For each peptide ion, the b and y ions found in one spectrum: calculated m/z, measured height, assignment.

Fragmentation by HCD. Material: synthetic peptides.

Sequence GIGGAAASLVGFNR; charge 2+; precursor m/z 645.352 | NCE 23
m/z 171.113 I 16.09 b2;
m/z 175.119 I 4.75 y1;
m/z 228.134 I 5.91 b3;
m/z 285.156 I 8.86 b4;
m/z 289.162 I 13.48 y2;
m/z 356.193 I 30.98 b5;
m/z 427.230 I 36.72 b6;
m/z 432.240 I 0.88 y8^2;
m/z 436.230 I 15.71 y3;
m/z 467.759 I 1.82 y9^2;
m/z 493.252 I 92.97 y4;
m/z 498.267 I 31.57 b7;
m/z 503.277 I 1.26 y10^2;
m/z 531.788 I 4.06 y11^2;
m/z 560.299 I 32.28 y12^2;
m/z 585.299 I 10.66 b8;
m/z 592.320 I 69.43 y5;
m/z 616.841 I 3.32 y13^2;
m/z 698.383 I 14.45 b9;
m/z 705.404 I 32.52 y6;
m/z 792.436 I 100.00 y7;
m/z 797.452 I 19.82 b10;
m/z 854.473 I 3.59 b11;
m/z 863.473 I 89.79 y8;
m/z 934.510 I 80.32 y9;
m/z 1001.541 I 3.79 b12;
m/z 1005.548 I 15.67 y10;
m/z 1062.569 I 7.39 y11;
m/z 1115.584 I 1.17 b13;
m/z 1119.591 I 39.21 y12

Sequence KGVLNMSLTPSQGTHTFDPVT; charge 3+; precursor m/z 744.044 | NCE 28
m/z 110.071 I 1.50 imm(H);
m/z 120.066 I 25.32 y1;
m/z 219.134 I 1.47 y2;
m/z 285.192 I 0.75 b3;
m/z 316.187 I 6.30 y3;
m/z 365.699 I 0.88 b7^2;
m/z 398.276 I 1.77 b4;
m/z 472.765 I 5.50 b9^2;
m/z 512.319 I 1.09 b5;
m/z 643.360 I 3.83 b6;
m/z 643.804 I 1.70 y12^2;
m/z 730.392 I 3.74 b7;
m/z 776.401 I 3.85 b15^2;
m/z 826.925 I 5.21 b16^2;
m/z 843.476 I 9.42 b8;
m/z 900.459 I 4.94 b17^2;
m/z 944.523 I 16.05 b9;
m/z 957.973 I 100.00 b18^2;
m/z 974.458 I 1.84 y9;
m/z 1006.499 I 19.46 b19^2;
m/z 1056.033 I 13.18 b20^2;
m/z 1286.601 I 1.00 y12

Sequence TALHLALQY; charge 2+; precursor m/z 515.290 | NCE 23
m/z 173.092 I 4.71 b2;
m/z 182.081 I 100.00 y1;
m/z 286.176 I 0.41 b3;
m/z 304.182 I 2.03 b6^2;
m/z 310.140 I 11.52 y2;
m/z 360.724 I 7.42 b7^2;
m/z 423.224 I 4.89 y3;
m/z 423.235 I 4.89 b4;
m/z 424.753 I 33.94 b8^2;
m/z 494.261 I 0.61 y4;
m/z 536.319 I 5.62 b5;
m/z 607.345 I 23.68 y5;
m/z 607.356 I 23.68 b6;
m/z 720.440 I 42.53 b7;
m/z 744.404 I 1.33 y6;
m/z 848.499 I 66.21 b8;
m/z 857.488 I 2.75 y7

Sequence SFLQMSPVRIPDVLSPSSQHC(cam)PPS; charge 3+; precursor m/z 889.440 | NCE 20
m/z 203.103 I 6.18 y2;
m/z 235.108 I 24.96 b2;
m/z 300.155 I 24.72 y3;
m/z 348.192 I 17.27 b3;
m/z 460.186 I 4.43 y4;
m/z 476.250 I 15.54 b4;
m/z 498.714 I 39.84 y9^2;
m/z 523.776 I 6.90 b9^2;
m/z 542.230 I 25.81 y10^2;
m/z 580.318 I 4.51 b10^2;
m/z 597.245 I 2.95 y5;
m/z 598.772 I 5.08 y11^2;
m/z 607.291 I 14.00 b5;
m/z 628.845 I 2.08 b11^2;
m/z 648.306 I 1.38 y12^2;
m/z 686.358 I 5.07 b12^2;
m/z 694.323 I 10.83 b6;
m/z 725.304 I 1.42 y6;
m/z 735.892 I 27.17 b13^2;
m/z 754.346 I 15.99 y14^2;
m/z 792.434 I 24.15 b14^2;
m/z 810.888 I 2.17 y15^2;
m/z 812.336 I 3.98 y7;
m/z 835.950 I 28.12 b15^2;
m/z 888.939 I 8.98 y16^2;
m/z 890.444 I 100.00 b8;
m/z 899.368 I 5.25 y8;
m/z 927.993 I 3.97 b17^2;
m/z 938.473 I 1.07 y17^2;
m/z 986.999 I 38.94 y18^2;
m/z 996.420 I 67.09 y9;
m/z 1030.515 I 48.41 y19^2;
m/z 1046.545 I 4.32 b9;
m/z 1083.452 I 38.21 y10;
m/z 1096.035 I 39.06 y20^2;
m/z 1104.068 I 2.32 b20^2;
m/z 1159.629 I 16.04 b10;
m/z 1160.065 I 16.71 y21^2;
m/z 1184.083 I 9.75 b21^2;
m/z 1196.536 I 8.50 y11;
m/z 1216.607 I 5.42 y22^2;
m/z 1232.609 I 1.54 b22^2;
m/z 1295.605 I 2.52 y12;
m/z 1371.709 I 2.11 b12;
m/z 1410.632 I 1.66 y13;
m/z 1470.777 I 4.67 b13;
m/z 1507.685 I 5.92 y14;
m/z 1583.861 I 5.69 b14;
m/z 1670.893 I 6.09 b15

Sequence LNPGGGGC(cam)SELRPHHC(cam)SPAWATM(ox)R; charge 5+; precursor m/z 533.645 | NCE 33
m/z 175.119 I 17.07 y1;
m/z 212.105 I 20.09 y3^2;
m/z 228.134 I 77.49 b2;
m/z 247.623 I 9.33 y4^2;
m/z 322.154 I 17.22 y2;
m/z 340.663 I 10.16 y5^2;
m/z 423.202 I 84.47 y3;
m/z 424.708 I 7.51 y7^2;
m/z 468.224 I 2.98 y8^2;
m/z 494.239 I 100.00 y4;
m/z 548.239 I 4.04 y9^2;
m/z 577.260 I 15.52 b16^3;
m/z 606.270 I 10.86 b17^3;
m/z 616.769 I 6.16 y10^2;
m/z 662.300 I 11.94 b19^3;
m/z 680.318 I 35.64 y5;
m/z 751.356 I 11.19 y6;
m/z 761.670 I 5.13 y20^3;
m/z 780.677 I 17.76 y21^3;
m/z 781.688 I 8.08 b22^3;
m/z 848.408 I 13.94 y7;
m/z 865.386 I 10.46 b16^2;
m/z 935.440 I 8.70 y8

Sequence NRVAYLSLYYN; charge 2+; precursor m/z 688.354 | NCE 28
m/z 133.061 I 42.63 y1;
m/z 271.151 I 3.16 b2;
m/z 296.124 I 81.49 y2;
m/z 359.206 I 1.49 b6^2;
m/z 370.220 I 2.45 b3;
m/z 402.722 I 6.85 b7^2;
m/z 441.257 I 8.22 b4;
m/z 459.187 I 9.24 y3;
m/z 459.264 I 4.32 b8^2;
m/z 540.795 I 1.02 b9^2;
m/z 572.271 I 1.23 y4;
m/z 604.320 I 11.27 b5;
m/z 622.327 I 0.82 b10^2;
m/z 659.304 I 1.05 y5;
m/z 717.404 I 21.50 b6;
m/z 772.388 I 0.59 y6;
m/z 804.436 I 30.83 b7;
m/z 917.520 I 92.24 b8;
m/z 1080.584 I 100.00 b9;
m/z 1243.647 I 14.25 b10

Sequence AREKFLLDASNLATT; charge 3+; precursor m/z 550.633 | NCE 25
m/z 120.066 I 49.54 y1;
m/z 221.113 I 89.55 y2;
m/z 228.146 I 1.31 b2;
m/z 292.150 I 2.94 y3;
m/z 316.679 I 1.76 b5^2;
m/z 357.188 I 1.98 b3;
m/z 373.221 I 9.73 b6^2;
m/z 429.763 I 18.52 b7^2;
m/z 485.283 I 4.49 b4;
m/z 487.277 I 13.55 b8^2;
m/z 522.795 I 7.00 b9^2;
m/z 566.311 I 4.74 b10^2;
m/z 623.333 I 91.60 b11^2;
m/z 632.352 I 4.40 b5;
m/z 679.875 I 100.00 b12^2;
m/z 715.394 I 97.41 b13^2;
m/z 745.436 I 7.54 b6;
m/z 765.917 I 27.34 b14^2;
m/z 858.520 I 6.78 b7;
m/z 973.547 I 5.82 b8;
m/z 1044.584 I 5.31 b9;
m/z 1131.616 I 1.79 b10;
m/z 1245.659 I 1.67 b11

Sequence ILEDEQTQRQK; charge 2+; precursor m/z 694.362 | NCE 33
m/z 147.113 I 3.44 y1;
m/z 227.175 I 42.99 b2;
m/z 275.171 I 4.18 y2;
m/z 356.218 I 6.38 b3;
m/z 394.722 I 2.74 y6^2;
m/z 431.272 I 9.56 y3;
m/z 459.244 I 8.68 y7^2;
m/z 471.245 I 5.50 b4;
m/z 516.757 I 12.34 y8^2;
m/z 559.331 I 15.11 y4;
m/z 581.278 I 35.52 y9^2;
m/z 637.820 I 65.38 y10^2;
m/z 660.379 I 29.10 y5;
m/z 788.437 I 26.29 y6;
m/z 917.480 I 29.57 y7;
m/z 1032.507 I 52.34 y8;
m/z 1113.553 I 6.82 b9;
m/z 1161.549 I 100.00 y9;
m/z 1241.612 I 6.01 b10;
m/z 1274.634 I 19.21 y10

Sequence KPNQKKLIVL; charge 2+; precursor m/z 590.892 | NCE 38
m/z 132.102 I 83.24 y1;
m/z 226.155 I 37.38 b2;
m/z 231.170 I 85.06 y2;
m/z 362.727 I 38.25 b6^2;
m/z 419.269 I 85.69 b7^2;
m/z 468.257 I 53.23 b4;
m/z 475.811 I 100.00 b8^2;
m/z 525.345 I 38.04 b9^2;
m/z 596.352 I 49.37 b5;
m/z 724.446 I 34.82 b6;
m/z 837.531 I 53.26 b7;
m/z 950.615 I 44.95 b8;
m/z 1052.683 I 29.47 y9

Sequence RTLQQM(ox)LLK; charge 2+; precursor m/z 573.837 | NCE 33
m/z 147.113 I 78.96 y1;
m/z 250.153 I 8.11 b4^2;
m/z 258.156 I 2.71 b2;
m/z 260.197 I 52.25 y2;
m/z 314.182 I 53.91 b5^2;
m/z 371.240 I 10.78 b3;
m/z 373.281 I 14.37 y3;
m/z 387.700 I 100.00 b6^2;
m/z 444.242 I 6.67 b7^2;
m/z 499.299 I 51.03 b4;
m/z 520.316 I 6.72 y4;
m/z 627.357 I 64.21 b5;
m/z 648.375 I 2.54 y5;
m/z 774.393 I 71.29 b6;
m/z 887.477 I 71.73 b7;
m/z 990.565 I 3.90 y8;
m/z 1000.561 I 35.64 b8

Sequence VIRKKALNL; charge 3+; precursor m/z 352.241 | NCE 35
m/z 132.102 I 100.00 y1;
m/z 213.160 I 18.27 b2;
m/z 246.145 I 8.23 y2;
m/z 313.229 I 36.04 b5^2;
m/z 348.748 I 44.73 b6^2;
m/z 369.261 I 44.92 b3;
m/z 405.290 I 87.60 b7^2;
m/z 421.782 I 8.22 y7^2;
m/z 462.311 I 43.16 b8^2;
m/z 478.324 I 6.62 y8^2;
m/z 497.356 I 39.06 b4;
m/z 625.451 I 46.41 b5;
m/z 696.488 I 33.15 b6;
m/z 809.572 I 36.18 b7

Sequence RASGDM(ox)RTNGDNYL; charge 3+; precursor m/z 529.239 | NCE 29
m/z 132.102 I 25.10 y1;
m/z 295.165 I 7.05 y2;
m/z 395.685 I 4.04 b7^2;
m/z 446.209 I 1.91 b8^2;
m/z 487.226 I 9.18 b5;
m/z 503.230 I 8.44 b9^2;
m/z 531.741 I 5.39 b10^2;
m/z 589.254 I 31.74 b11^2;
m/z 646.276 I 100.00 b12^2;
m/z 727.807 I 41.26 b13^2

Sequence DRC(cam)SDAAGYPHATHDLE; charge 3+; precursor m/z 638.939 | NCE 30
m/z 148.060 I 36.86 y1;
m/z 261.145 I 32.36 y2;
m/z 353.135 I 4.89 b6^2;
m/z 388.653 I 12.19 b7^2;
m/z 411.691 I 10.77 y7^2;
m/z 417.164 I 15.28 b8^2;
m/z 460.217 I 70.79 y8^2;
m/z 498.696 I 5.97 b9^2;
m/z 513.230 I 5.05 y4;
m/z 570.259 I 5.47 y10^2;
m/z 614.278 I 8.53 y5;
m/z 615.751 I 11.54 b11^2;
m/z 634.225 I 30.21 b5;
m/z 651.270 I 10.00 b12^2;
m/z 685.315 I 22.18 y6;
m/z 701.794 I 24.10 b13^2;
m/z 705.262 I 22.53 b6;
m/z 770.323 I 15.85 b14^2;
m/z 776.299 I 15.55 b7;
m/z 822.374 I 16.90 y7;
m/z 827.837 I 75.41 b15^2;
m/z 833.321 I 100.00 b8;
m/z 884.379 I 4.86 b16^2;
m/z 919.427 I 50.21 y8;
m/z 996.384 I 69.70 b9